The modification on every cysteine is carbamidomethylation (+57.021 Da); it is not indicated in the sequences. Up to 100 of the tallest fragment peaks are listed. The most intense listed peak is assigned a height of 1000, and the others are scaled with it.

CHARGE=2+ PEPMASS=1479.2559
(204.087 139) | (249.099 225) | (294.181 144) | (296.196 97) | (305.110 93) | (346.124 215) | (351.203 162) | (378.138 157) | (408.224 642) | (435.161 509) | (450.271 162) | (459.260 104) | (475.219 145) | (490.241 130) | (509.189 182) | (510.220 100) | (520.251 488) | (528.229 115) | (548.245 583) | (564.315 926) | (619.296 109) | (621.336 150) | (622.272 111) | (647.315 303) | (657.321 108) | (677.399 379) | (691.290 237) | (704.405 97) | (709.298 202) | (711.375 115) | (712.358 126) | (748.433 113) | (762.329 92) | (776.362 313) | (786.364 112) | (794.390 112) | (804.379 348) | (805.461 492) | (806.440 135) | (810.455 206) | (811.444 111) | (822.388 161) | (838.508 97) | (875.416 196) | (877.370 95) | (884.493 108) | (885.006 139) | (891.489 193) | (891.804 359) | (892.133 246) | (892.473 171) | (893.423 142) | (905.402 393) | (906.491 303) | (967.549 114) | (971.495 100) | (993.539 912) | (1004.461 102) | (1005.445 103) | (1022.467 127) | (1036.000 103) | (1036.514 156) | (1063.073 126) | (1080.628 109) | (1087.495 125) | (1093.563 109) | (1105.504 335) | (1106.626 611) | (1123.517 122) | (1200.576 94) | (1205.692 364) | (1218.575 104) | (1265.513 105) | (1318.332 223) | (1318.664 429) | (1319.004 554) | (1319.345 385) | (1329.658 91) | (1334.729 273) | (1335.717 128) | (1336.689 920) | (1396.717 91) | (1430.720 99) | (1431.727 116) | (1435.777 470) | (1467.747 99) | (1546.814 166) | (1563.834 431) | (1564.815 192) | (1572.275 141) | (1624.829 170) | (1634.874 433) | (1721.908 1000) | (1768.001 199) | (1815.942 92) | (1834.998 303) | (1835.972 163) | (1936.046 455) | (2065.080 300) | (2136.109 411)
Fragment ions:
ion	m/z
y2 +FK	294.181
y3 +N	408.224
y5 +GV	564.315
y6 +L	677.399
y7 +A	748.433
y8 +G	805.461
y10 +ST	993.539
y11 +L	1106.626
y12 +V	1205.692
y13 +E	1334.729
y14 +T	1435.777
y15 +Q	1563.834
y16 +A	1634.874
y17 +S	1721.908
y18 +L	1834.998
y19 +T	1936.046
y20 +E	2065.080
y21 +A	2136.109
b5	622.272
b6 +S	709.298
b7 +I	822.388
b8 +A	893.423
b9 +E	1022.467
b10 +T	1123.517
y15-NH3	1546.814
b4-H2O	475.219
b6-H2O	691.290
b7-H2O	804.379
b8-H2O	875.416
b9-H2O	1004.461
b10-H2O	1105.504
b11-H2O	1218.575
a7	794.390
internal SEE	346.124
internal YSEE	509.189
Best match: LYSEESIAETLSAQTEVLSTGALGVNFK
Assignment confidence: almost certain
Alternatives: none
PTMs: none
Chemical formula: C130H209N31O47
Calculated mass: 2956.4917 Da
Explained intensity: 48%
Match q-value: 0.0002
Order not shown by the fragments: L1-E5, S19-T20, G24-V25, F27-K28

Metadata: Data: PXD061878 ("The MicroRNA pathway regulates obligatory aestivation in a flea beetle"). Sample organism: Psylliodes chrysocephalus. Sample details: material: whole body, adult females (pool of 4). The protease used was trypsin. Which instrument and fragmentation? Q Exactive and HCD.